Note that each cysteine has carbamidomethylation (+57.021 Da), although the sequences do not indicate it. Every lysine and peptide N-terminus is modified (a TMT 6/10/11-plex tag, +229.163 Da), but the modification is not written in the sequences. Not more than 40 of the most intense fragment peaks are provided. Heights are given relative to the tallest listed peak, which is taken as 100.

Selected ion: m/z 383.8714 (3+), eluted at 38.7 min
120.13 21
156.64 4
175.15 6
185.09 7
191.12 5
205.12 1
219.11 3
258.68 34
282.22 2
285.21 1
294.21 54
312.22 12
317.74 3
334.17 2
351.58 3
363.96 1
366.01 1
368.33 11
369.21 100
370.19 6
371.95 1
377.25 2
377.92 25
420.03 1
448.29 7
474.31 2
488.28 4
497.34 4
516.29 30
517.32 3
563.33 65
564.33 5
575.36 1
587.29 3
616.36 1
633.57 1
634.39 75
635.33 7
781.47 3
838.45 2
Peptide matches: {"FADAFGHR": "almost certain, 99%"}
PTMs: only the fixed ones
Calculated monoisotopic mass: 1148.5930 Da
Matched intensity: 92%
Backbone bonds with an ion: 7 of 7
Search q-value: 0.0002
Order not fixed by the main ion series: none
Matched peaks:
175.15	y1
312.22	y2
156.64	y2++
369.21	y3
185.09	y3++
516.29	y4
258.68	y4++
587.29	y5
351.58	y6++
377.25	b1
448.29	b2
563.33	b3
634.39	b4
317.74	b4++
781.47	b5
838.45	b6
488.28	b7++
294.21	y5++ or y2-H2O
377.92	precursor-H2O+++
120.13	Imm-F
370.19	y3 M+1
517.32	y4 M+1
564.33	b3 M+1
635.33	b4 M+1

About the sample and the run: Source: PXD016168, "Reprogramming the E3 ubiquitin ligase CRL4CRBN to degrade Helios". The specimen is from Homo sapiens. Proteolysis: trypsin. The instrument was Orbitrap Fusion Lumos, and the fragmentation method was CID. Fragment tolerance: 0.5 m/z.